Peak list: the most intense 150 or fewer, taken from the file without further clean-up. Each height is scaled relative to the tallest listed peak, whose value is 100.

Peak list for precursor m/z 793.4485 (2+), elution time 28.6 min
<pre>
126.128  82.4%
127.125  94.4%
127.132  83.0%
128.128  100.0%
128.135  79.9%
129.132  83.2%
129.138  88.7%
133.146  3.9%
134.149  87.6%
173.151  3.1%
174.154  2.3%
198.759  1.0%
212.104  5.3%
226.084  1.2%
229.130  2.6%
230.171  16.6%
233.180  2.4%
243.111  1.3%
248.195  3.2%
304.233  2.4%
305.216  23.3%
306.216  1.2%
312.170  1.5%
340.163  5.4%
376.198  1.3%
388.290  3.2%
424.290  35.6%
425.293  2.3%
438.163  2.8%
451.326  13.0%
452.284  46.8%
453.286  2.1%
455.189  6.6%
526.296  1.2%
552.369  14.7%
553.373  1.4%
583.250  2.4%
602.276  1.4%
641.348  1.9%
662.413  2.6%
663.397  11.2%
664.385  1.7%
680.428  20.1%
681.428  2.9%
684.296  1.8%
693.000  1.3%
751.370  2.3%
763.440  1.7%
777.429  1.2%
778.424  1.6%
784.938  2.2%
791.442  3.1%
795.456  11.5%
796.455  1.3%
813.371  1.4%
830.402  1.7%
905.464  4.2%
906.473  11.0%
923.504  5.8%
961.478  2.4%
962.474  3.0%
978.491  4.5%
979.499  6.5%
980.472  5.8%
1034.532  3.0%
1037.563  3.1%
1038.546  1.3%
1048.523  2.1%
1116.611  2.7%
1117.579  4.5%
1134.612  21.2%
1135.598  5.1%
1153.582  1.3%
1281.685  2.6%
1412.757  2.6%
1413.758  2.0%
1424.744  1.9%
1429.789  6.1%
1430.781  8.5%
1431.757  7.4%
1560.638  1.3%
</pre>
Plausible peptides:
- [TMTpro]-NC[Carbamidomethyl]VLDQTK[TMTpro] | fairly confident
Modified residues: a TMTpro tag on the N-terminus, carbamidomethylation on C2 and a TMTpro tag on K8 | Molecular formula: C55[13C]14H118N14[15N]4O21S | Calculated mass: 1584.8791 Da | Bond coverage: 4 of 7 | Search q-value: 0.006 | Observed mass: 1584.882 Da
Fragment matches: 126.128: reporter | 127.125: reporter | 127.132: reporter | 128.128: reporter | 128.135: reporter | 129.132: reporter | 129.138: reporter | 133.146: reporter | 134.149: reporter | 305.216: whole tag | 306.216: whole tag isotope | 451.326: y1 | 552.369: y2 | 553.373: y2 isotope | 662.413: y3-H2O | 663.397: y3-NH3 | 680.428: y3 | 681.428: y3 isotope | 778.424: y4-NH3 | 784.938: p-NH3++ | 791.442: b4 | 795.456: y4 | 796.455: y4 isotope | 906.473: b5 | 1034.532: b6 | 1117.579: b7-H2O

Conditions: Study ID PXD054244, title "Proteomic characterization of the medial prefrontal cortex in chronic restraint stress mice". The specimen is from Mus musculus. Conditions of this sample: material: medial prefrontal cortex. The proteins were cleaved with trypsin. Acquisition instrument: Orbitrap Fusion Lumos.